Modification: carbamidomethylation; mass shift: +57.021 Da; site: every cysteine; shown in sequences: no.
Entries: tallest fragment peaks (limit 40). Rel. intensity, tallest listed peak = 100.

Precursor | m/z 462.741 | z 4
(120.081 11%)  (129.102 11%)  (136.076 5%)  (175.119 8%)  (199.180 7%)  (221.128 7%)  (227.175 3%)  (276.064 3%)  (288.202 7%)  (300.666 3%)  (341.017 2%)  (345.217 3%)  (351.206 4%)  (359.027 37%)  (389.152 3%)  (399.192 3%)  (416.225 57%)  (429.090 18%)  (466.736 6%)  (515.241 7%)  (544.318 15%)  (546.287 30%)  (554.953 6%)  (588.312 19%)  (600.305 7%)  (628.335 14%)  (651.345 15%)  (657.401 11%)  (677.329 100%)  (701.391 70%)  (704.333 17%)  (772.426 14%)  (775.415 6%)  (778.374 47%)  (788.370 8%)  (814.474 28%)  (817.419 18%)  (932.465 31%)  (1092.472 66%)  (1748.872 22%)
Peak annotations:
175.12: y1
416.23: y4
544.32: y5
657.40: y6
772.43: y7
932.47: y8
466.74: y8++
1748.87: y15
399.19: y4-NH3
120.08: immonium F
Sequences that fit:
1. VSDRTPFICDLKPSGR (90%)
Modified residues: only the fixed ones | Calculated monoisotopic mass: 1846.9360 Da | Cleavages seen: 7 of 15 | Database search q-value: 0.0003 | Taxon: Chlamydomonas reinhardtii | Order taken from the database: S2-I8, P13-G15

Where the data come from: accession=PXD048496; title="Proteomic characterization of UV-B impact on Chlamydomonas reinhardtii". Organism(s): Chlamydomonas reinhardtii. Sample conditions: material: cells, membrane-enriched pellet; treatment: control (UV-B blocked); time: 16 h; medium: High Salt Medium. The proteins underwent trypsin digestion. MS used: Q Exactive HF.